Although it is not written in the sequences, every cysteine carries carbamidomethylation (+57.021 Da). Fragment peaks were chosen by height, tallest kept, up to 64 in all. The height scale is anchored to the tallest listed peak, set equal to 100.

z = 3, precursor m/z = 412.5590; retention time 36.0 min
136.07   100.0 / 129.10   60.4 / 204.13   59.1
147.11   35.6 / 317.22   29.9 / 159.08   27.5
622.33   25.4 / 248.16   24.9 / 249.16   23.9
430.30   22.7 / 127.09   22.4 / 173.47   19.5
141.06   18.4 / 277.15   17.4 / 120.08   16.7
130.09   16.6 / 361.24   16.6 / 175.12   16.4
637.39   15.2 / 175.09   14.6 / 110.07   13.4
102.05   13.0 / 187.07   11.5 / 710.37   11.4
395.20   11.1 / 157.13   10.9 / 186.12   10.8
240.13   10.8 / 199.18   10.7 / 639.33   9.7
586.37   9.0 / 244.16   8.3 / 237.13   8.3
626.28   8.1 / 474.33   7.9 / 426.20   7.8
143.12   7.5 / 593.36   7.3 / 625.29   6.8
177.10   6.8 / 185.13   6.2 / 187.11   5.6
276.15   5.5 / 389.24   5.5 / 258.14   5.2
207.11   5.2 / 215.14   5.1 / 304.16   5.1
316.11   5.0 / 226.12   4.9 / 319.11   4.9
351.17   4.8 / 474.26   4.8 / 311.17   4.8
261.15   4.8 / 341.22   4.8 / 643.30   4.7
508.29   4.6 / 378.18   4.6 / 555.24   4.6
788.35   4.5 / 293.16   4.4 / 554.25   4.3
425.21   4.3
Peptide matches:
1) QKADEAYLIGK [0.99]
Calculated monoisotopic mass: 1234.6558 Da; Error: -0.5 ppm; Backbone bonds with an ion: 5 of 10
Ions assigned:
ion	m/z
y(1) +K	147.11
y(2) +G	204.13
y(3) +I	317.22
y(4) +L	430.30
y(5) +Y	593.36
b(6)	643.30
y(1)-H2O	129.10
y(1)-NH3	130.09
y(2)-H2O	186.12
y(2)-NH3	187.11
b(2)-NH3	240.13
b(2)-H2O²⁺	120.08
b(3)-NH3	311.17
b(4)-H2O	425.21
b(4)-NH3	426.20
b(5)-H2O	554.25
b(5)-NH3	555.24
b(6)-H2O	625.29
b(7)-H2O	788.35
int ADE	316.11
imm E	102.05
imm Y	136.07

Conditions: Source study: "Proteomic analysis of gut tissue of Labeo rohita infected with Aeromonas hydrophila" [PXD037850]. Sample source (organism): Labeo rohita. Sample details: material: intestine tissue; treatment: vehicle (PBS injection); time: 48 hours post infection. The digest was prepared with trypsin. Spectra were recorded on Orbitrap Fusion using HCD fragmentation.